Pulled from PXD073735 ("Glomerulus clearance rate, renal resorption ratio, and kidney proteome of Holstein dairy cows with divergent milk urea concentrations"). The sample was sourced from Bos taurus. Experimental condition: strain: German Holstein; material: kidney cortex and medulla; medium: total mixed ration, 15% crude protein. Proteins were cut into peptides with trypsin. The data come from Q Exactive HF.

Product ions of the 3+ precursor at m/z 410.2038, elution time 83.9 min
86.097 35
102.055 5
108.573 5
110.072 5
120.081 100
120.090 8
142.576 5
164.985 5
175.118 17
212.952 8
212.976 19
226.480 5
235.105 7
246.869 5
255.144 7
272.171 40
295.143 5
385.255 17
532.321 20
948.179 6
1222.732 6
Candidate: FSADEFFIPR
Chance of being right: 99%
PTMs: none
Chemical formula: C59H81N13O16
Calculated monoisotopic mass: 1227.5924 Da
Backbone bonds with an ion: 5 of 9
Source protein: Protein archease (ZBTB8OS, Q2YDE7)
Species: Bos taurus
Order not fixed by the main ion series: F1-S2, A3-F6
Fragment ions: Imm-F (120.081); y2 (272.171); Imm-L/I (86.097); y4 (532.321); y1 (175.118); y3 (385.255); b2 (235.105); y2-NH3 (255.144); Imm-E (102.055); internal FF (295.143)